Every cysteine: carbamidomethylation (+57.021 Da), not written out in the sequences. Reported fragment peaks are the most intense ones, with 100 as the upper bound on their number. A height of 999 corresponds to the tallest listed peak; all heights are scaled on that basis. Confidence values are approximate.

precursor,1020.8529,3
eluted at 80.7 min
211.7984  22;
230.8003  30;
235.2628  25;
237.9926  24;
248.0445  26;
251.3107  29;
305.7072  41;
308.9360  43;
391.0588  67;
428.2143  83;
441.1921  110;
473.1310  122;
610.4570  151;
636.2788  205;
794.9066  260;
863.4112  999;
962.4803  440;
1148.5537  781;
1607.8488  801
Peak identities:
b_4 428.2143
y_6 636.2788
y_9 863.4112
y_10 962.4803
y_12 1148.5537
Peptide call: LQADPSIDGVLTLGGQYAIDAVGAVEESGSK
Confidence in the match: 60%
Neutral mass: 3059.537 Da

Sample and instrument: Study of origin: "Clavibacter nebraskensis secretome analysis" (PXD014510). The sample under study is from Clavibacter nebraskensis NCPPB 2581. Sample conditions: material: bacterial secretome; strain: DOAB232 (weakly aggressive); medium: tomato xylem sap (non-host). Proteolysis: trypsin. Source instrument: Q Exactive.